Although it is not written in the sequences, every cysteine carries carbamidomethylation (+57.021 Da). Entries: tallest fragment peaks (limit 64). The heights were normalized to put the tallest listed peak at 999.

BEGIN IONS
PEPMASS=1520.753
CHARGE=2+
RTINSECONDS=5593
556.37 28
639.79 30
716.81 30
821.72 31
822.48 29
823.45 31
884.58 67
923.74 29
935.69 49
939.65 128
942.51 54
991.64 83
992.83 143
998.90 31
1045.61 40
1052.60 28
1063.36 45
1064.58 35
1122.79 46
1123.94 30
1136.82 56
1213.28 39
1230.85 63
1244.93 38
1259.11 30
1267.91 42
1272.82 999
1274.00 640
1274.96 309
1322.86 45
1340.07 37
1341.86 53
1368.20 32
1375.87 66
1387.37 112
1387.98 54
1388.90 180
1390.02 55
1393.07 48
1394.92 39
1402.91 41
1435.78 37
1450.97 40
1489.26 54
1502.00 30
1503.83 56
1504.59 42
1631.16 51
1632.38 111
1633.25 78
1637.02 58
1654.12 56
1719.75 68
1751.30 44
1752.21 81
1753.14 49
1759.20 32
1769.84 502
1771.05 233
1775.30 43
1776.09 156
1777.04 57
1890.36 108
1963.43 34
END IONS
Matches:
  GPDGAQLALDSQLGSGSVDPLAGLAYQHFR - 90%
PTMs: none; Matched intensity: 33%; Protein: Transporter (MXAN_6976, Q1CWY2); Protein's organism: Myxococcus xanthus; Order not shown by the fragments: G1-L9, D10-V18, P20-A22, G23-R30
Peak assignments: 991.64 y8; 1272.82 y11; 1387.98 y12; 823.45 b9; 1045.61 y9-NH3; 1136.82 b12-NH3; 1637.02 b18-NH3; 1274.00 y11 M+1

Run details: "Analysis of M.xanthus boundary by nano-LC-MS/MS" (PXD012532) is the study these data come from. The sample is from Myxococcus xanthus DK 1622. Proteomics of Myxococcus xanthus colony boundaries formed between wild-type DK1622 and the incompatible immunity mutant ΔMXAN_0049 on agar plates. Cells from the boundary zone are compared with cells from non-boundary interaction zones (DK1622 against DK1622 and ΔMXAN_0049 against ΔMXAN_0049), with three biological replicates each. The sample: strain: DK1622; material: colony cells from interaction zone; medium: CTT agar (1.5%); pairing: wild type with wild type (non-boundary); genotype: wild type. The protease used was trypsin. Tandem mass spectra were obtained on LTQ Orbitrap Velos by means of CID fragmentation. Fragment m/z values are accurate only to about 0.5.